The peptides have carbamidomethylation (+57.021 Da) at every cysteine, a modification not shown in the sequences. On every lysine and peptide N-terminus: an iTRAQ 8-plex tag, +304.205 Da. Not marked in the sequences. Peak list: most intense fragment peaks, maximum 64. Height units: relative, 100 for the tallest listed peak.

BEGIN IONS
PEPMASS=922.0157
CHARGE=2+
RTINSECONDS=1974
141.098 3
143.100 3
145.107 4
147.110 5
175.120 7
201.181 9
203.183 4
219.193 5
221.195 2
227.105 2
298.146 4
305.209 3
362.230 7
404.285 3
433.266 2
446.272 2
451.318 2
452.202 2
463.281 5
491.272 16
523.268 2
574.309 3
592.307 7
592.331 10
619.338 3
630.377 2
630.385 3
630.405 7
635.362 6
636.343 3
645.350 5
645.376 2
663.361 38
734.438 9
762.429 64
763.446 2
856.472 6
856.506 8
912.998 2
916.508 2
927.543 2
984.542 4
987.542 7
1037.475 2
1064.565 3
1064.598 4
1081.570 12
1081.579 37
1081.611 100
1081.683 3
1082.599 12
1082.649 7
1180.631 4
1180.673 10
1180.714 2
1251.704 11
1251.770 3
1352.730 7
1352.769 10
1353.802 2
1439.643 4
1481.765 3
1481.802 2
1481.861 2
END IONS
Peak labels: 1081.611 is y11+ | 762.429 is b5+ | 663.361 is b4+ | 491.272 is b2+ | 1251.704 is y13+ | 1352.769 is y14+ | 1180.673 is y12+ | 592.331 is b3+ | 734.438 is a5+ | 987.542 is b8+ | 362.230 is b1+ | 175.120 is y1+ | 856.472 is y8+ | 635.362 is a4+ | 463.281 is a2+ | 645.350 is b4-H2O+ | 984.542 is y10+ | 1064.565 is y11-NH3+ | 574.309 is b3-H2O+ | 630.385 is y6+ | 446.272 is y4+ | 1481.802 is y15+ | 912.998 is precursor-H2O++ | 916.508 is b7+ | 927.543 is y9+
Putative peptide: GETAVPGAPEALSALR
P(correct): 99%
Alternative assignments: none
Formula: C73[13C]7H135N22[15N]O26
Precursor error: +0.8 ppm
Intensity explained: 64%
From protein: Glycerol-3-phosphate phosphatase (PGP, A0ABI7WIH8)
Position in protein: 43-58
Observed mass: 1842.017 Da
Order not fixed by the main ion series: P9-E10, A11-L12, S13-L15

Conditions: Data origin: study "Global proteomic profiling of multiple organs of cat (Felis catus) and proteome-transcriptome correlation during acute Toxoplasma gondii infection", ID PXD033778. The biological source of the sample is Felis catus. Sample conditions: time: 7 days post-infection. Digestion was done with trypsin. Analysis was carried out on TripleTOF 5600.